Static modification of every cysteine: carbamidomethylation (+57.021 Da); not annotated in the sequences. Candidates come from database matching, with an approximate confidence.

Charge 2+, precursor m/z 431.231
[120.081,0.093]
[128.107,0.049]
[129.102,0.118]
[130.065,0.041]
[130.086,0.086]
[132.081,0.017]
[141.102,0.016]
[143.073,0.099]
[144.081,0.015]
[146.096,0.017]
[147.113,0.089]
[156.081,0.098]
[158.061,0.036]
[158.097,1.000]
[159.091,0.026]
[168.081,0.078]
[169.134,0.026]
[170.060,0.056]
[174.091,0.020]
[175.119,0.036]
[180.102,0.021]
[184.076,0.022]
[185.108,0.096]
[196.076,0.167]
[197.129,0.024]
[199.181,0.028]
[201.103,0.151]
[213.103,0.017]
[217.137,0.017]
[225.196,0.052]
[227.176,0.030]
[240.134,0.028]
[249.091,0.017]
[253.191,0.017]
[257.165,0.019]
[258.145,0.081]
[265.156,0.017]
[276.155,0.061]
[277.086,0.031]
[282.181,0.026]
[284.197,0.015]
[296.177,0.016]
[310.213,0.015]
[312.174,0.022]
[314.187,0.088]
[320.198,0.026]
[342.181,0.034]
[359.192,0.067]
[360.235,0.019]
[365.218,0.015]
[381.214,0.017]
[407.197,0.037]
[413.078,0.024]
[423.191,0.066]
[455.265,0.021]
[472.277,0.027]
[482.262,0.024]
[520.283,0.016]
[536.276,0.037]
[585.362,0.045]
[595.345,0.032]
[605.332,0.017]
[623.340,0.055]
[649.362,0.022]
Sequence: (+42.01)-NKGLMEK
Est. probability: 0.35
Other contenders: PLVQM(+15.99)EK via the M+1 peak - 0.10
The fragments do not clearly separate these candidates.
Neutral mass: 860.447 Da
Annotated peaks under the best match: y_1 at 147.11, y_2 at 276.16, y_3 at 407.20, y_4 at 520.28, b_3 at 342.18, b_4 at 455.27, y_1-H2O at 129.10, y_1-NH3 at 130.09, y_2-H2O at 258.15, a_2 at 257.17, a_3 at 314.19

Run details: The protease here was trypsin. Instrument: Q Exactive, HCD.